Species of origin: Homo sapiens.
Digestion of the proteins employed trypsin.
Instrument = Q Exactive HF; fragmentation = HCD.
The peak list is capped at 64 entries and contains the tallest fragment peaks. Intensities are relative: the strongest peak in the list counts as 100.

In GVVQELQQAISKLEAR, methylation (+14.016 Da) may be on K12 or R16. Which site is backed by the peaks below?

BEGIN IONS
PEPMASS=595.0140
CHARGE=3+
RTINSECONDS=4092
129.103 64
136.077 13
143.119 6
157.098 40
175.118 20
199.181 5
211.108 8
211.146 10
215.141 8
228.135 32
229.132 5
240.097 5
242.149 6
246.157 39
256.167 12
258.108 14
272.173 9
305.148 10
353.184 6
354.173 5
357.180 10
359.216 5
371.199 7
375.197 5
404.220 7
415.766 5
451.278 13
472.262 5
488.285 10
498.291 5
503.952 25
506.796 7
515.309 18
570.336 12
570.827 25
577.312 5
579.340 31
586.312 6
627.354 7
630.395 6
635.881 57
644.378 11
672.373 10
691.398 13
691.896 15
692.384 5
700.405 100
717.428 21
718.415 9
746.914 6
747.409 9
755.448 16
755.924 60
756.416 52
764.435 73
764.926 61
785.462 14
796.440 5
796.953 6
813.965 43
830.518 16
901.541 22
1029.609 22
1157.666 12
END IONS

With the modification on K12 there is a fit to y1 at 175.118, y2 at 246.157 and y4 at 488.285; with it on R16 there is not. Result: site K12, GVVQELQQAISK[+14.0157]LEAR.

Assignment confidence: high
Interpreted peaks: 175.118 y1, 246.157 y2, 375.197 y3, 488.285 y4, 630.395 y5, 717.428 y6, 359.216 y6^2+, 830.518 y7, 415.766 y7^2+, 901.541 y8, 451.278 y8^2+, 1029.609 y9, 515.309 y9^2+, 1157.666 y10, 579.340 y10^2+, 635.881 y11^2+, 700.405 y12^2+, 764.435 y13^2+, 813.965 y14^2+, 157.098 b2, 256.167 b3, 229.132 y2-17, 506.796 y9-17^2+, 570.336 y10-18^2+, 570.827 y10-17^2+, 691.398 y12-18^2+, 691.896 y12-17^2+, 755.924 y13-17^2+, 796.440 b15-17^2+, 129.103 a2, 228.135 internal-VQ, 240.097 internal-QE-18, 242.149 internal-LQ, 258.108 internal-QE, 357.180 internal-VQE